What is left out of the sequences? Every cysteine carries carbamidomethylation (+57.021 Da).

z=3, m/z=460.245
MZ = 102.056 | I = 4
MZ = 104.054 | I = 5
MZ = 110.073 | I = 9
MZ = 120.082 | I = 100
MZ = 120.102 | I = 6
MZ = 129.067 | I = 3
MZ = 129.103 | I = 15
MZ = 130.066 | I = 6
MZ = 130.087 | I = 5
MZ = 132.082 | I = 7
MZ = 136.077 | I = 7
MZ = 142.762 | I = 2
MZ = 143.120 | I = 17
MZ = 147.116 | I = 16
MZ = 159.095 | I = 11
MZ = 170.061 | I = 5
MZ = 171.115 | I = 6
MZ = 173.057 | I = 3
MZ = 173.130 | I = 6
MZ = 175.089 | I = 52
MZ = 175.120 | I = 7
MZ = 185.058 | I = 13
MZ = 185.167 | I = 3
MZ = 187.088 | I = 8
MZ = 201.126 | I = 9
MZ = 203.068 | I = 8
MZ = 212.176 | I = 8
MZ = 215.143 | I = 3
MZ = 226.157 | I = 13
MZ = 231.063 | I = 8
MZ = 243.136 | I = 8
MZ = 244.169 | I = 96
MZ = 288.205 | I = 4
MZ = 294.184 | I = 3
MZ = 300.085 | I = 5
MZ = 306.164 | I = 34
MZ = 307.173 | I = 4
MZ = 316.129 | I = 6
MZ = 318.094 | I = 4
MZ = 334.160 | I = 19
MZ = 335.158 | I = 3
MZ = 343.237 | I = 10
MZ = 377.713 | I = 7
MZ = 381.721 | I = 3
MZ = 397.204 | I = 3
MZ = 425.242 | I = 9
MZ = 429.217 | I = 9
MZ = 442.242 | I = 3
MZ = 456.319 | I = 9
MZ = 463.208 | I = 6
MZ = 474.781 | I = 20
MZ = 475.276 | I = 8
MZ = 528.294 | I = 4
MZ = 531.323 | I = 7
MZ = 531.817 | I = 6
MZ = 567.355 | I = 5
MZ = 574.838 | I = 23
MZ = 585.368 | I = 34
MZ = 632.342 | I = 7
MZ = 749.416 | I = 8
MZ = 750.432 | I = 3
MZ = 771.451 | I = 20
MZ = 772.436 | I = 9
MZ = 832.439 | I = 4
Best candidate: DDSLVSIFGNRR
Certainty: 99%
PTMs: none; Formula: C58H95N19O20; Calculated mass: 1377.7001 Da; Explained intensity: 28%; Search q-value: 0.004; Taxon: Homo sapiens; Precursor neutral mass: 1377.713 Da; Order not shown by the fragments: I7-R11
Peak annotations:
- immonium F, 120.082
- y1, 175.120
- a2, 203.068
- b2, 231.063
- y4-NH3++, 243.136
- b3-H2O, 300.085
- b3, 318.094
- y6++, 381.721
- y7++, 425.242
- y8++, 474.781
- y9++, 531.323
- y10++, 574.838
- y11++, 632.342
- y7-NH3, 832.439

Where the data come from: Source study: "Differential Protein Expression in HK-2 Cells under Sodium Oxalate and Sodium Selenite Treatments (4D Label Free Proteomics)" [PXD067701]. Biological source: Homo sapiens. Recorded for this sample: strain: HK-2; material: cells. enzyme=trypsin. Which instrument and fragmentation? Q Exactive and HCD.